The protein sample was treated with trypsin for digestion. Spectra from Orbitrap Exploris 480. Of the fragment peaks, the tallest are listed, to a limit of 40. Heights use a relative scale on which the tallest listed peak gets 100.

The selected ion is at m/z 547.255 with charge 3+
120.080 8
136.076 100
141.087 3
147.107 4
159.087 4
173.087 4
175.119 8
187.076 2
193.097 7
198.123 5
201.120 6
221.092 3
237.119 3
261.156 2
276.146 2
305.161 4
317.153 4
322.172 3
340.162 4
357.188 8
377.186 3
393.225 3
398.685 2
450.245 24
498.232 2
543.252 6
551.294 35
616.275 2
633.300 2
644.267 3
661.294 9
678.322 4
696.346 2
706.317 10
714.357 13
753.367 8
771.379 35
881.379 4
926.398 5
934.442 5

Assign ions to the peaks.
[(136.08, "immonium Y"), (771.38, "y7"), (551.29, "y5"), (450.25, "y4"), (714.36, "y6"), (706.32, "b6"), (753.37, "y7-H2O"), (357.19, "b3"), (120.08, "immonium F"), (175.12, "y1"), (193.10, "int GY-CO"), (543.25, "b5"), (926.40, "b8"), (934.44, "y8"), (678.32, "a6"), (305.16, "y2-NH3"), (340.16, "b3-NH3"), (377.19, "y7-H2O^2+"), (393.23, "y3"), (221.09, "int GY"), (696.35, "y6-H2O")]

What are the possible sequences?
NNKEGYYGYTGAFR
Match confidence: 0.99

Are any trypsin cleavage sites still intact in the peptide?
1 altogether: after K3.

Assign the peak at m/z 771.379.
m/z 771.379, ion y7, the last 7 residues (GYTGAFR), charge 1+.